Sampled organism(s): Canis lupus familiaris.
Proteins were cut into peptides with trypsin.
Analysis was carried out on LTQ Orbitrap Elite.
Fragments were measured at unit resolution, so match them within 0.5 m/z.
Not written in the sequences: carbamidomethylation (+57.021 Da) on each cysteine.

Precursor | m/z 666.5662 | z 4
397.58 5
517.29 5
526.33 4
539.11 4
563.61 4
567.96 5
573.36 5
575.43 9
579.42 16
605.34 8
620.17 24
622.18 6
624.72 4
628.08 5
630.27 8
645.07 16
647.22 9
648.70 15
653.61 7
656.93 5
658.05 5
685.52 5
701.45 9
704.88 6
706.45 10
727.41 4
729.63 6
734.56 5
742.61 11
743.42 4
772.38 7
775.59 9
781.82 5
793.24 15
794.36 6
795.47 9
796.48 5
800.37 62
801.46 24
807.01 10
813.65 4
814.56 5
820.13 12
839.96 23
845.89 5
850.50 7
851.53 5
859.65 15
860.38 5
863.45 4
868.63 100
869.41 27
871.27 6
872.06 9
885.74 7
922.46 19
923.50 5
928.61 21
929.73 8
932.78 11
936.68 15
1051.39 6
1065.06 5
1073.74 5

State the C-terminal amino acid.
K = lysine.

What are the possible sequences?
ADRESAAVKPTENNEEESTSKQDK, probability 0.99

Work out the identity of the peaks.
ion	m/z
y(15)^3	579.42
y(5)	605.34
b(6)	630.27
b(13)^2	685.52
b(7)	701.45
y(12)^2	704.88
y(6)	706.45
b(14)^2	742.61
y(7)	793.24
y(7) 13C	794.36
b(8)	800.37
b(8) 13C	801.46
b(15)^2	807.01
y(14)^2	820.13
b(23)^3	839.96
y(15)^2	868.63
y(8)	922.46
y(8) 13C	923.50
b(9)	928.61
b(9) 13C	929.73
y(16)^2	932.78
y(9)	1051.39
b(20)^2	1073.74